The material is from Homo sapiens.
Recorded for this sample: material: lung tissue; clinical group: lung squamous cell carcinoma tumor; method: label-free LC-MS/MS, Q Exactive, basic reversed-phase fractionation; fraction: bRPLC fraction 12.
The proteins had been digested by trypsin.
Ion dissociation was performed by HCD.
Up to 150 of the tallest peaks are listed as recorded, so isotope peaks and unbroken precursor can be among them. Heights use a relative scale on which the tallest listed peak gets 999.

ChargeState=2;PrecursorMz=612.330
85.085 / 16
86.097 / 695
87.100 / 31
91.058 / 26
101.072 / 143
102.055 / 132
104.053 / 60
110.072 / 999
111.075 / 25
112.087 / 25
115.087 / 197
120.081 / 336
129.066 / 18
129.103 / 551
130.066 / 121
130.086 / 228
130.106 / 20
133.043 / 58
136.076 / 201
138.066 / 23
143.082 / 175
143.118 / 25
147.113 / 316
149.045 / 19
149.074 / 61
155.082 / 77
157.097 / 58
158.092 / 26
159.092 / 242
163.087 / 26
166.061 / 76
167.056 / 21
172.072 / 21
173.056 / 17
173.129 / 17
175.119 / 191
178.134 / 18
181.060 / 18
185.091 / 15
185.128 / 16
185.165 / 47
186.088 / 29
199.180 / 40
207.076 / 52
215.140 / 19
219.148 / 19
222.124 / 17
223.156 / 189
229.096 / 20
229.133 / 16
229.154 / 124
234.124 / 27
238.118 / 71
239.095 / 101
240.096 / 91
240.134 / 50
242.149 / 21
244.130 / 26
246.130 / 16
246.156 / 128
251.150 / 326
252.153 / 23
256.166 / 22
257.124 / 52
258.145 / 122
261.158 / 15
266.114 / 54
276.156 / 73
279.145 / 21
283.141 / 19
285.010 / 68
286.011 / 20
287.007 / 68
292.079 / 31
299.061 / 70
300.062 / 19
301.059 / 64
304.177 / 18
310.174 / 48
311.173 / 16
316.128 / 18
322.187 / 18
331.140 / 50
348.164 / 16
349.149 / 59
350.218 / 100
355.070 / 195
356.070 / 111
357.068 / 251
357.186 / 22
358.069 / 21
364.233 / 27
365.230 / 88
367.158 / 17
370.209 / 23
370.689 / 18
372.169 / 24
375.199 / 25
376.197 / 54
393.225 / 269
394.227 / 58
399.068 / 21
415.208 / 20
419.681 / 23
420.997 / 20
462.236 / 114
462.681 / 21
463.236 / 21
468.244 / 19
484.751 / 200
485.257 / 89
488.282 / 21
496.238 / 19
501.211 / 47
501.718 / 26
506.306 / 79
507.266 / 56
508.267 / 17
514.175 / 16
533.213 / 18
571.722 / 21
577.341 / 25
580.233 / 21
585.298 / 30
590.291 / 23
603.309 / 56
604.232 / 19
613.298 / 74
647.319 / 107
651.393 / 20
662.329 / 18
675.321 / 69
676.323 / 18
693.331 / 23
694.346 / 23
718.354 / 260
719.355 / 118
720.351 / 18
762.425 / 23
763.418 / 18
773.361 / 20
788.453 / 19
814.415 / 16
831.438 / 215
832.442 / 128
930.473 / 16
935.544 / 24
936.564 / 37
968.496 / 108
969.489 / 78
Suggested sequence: (+43.01)-VIHLAGQWEK (prob. 99%)
Modifications: carbamylation on the N-terminus | Chemical formula: C56H86N16O15 | Intensity explained: 59% | Bond coverage: 9 of 9 | Organism: Homo sapiens | Neutral mass: 1222.645 Da | Residues the ladder does not order: none
Marked peaks: 86.10 (imm L/I), 87.10 (imm L/I+i), 101.07 (imm Q), 102.06 (imm E), 110.07 (imm H), 111.08 (imm H+i), 115.09 (a1), 129.07 (internal-AG), 129.10 (y1-H2O), 130.09 (y1-NH3), 130.11 (y1-H2O+i), 143.08 (b1), 147.11 (y1), 158.09 (internal-GQ-CO), 159.09 (imm W), 185.13 (internal-LA), 186.09 (internal-GQ), 223.16 (internal-IH-CO), 242.15 (internal-LAG), 251.15 (internal-IH), 252.15 (internal-IH+i), 256.17 (b2), 257.12 (internal-AGQ), 258.15 (y2-H2O), 276.16 (y2), 316.13 (internal-WE), 322.19 (internal-HLA), 364.23 (internal-IHL), 365.23 (a3), 370.21 (internal-LAGQ), 372.17 (internal-GQW), 393.23 (b3), 394.23 (b3+i), 462.24 (y3), 463.24 (y3+i), 484.75 (y8^2), 485.26 (y8^2+i), 501.21 (internal-GQWE), 506.31 (b4), 577.34 (b5), 590.29 (y4), 647.32 (y5), 718.35 (y6), 719.36 (y6+i), 762.43 (b7), 814.42 (y7-NH3), 831.44 (y7), 832.44 (y7+i), 968.50 (y8)